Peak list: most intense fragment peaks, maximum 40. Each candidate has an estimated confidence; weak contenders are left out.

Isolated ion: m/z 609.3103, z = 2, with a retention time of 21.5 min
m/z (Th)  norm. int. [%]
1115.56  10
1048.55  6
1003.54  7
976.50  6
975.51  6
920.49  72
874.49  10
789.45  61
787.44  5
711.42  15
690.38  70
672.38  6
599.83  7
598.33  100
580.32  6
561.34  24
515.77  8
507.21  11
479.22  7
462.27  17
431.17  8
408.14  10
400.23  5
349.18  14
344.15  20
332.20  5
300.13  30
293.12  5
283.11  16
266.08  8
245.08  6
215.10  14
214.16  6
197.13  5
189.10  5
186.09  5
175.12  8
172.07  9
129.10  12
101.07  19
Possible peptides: {"VDEYIPTPQR": "90%"}
Mods: none; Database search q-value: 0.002; From protein: Elongation factor Tu (tuf, A0A1M6M036); Residues: 201-210; Cleavage: one end was not made by the enzyme; Residues the ladder does not order: V1-D2, P6-T7, P8-Q9
Explained peaks:
mz,ion
101.07,Imm-Q
175.12,y_1
215.10,b_2
344.15,b_3
400.23,y_3
408.14,internal-DEY
479.22,a_4
507.21,b_4
580.32,y_5-18
598.33,y_5
711.42,y_6
874.49,y_7

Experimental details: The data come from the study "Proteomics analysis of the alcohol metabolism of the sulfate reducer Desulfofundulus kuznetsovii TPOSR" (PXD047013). Sample source (organism): Desulfofundulus sp. TPOSR. Conditions of this sample: strain: TPOSR (DSM 110707); genome: GCF_011393055.1; material: cells; treatment: lactate (20 mM) as electron donor; time: mid-exponential phase. The proteins underwent trypsin digestion. Run on Orbitrap Exploris 480, fragmented with HCD.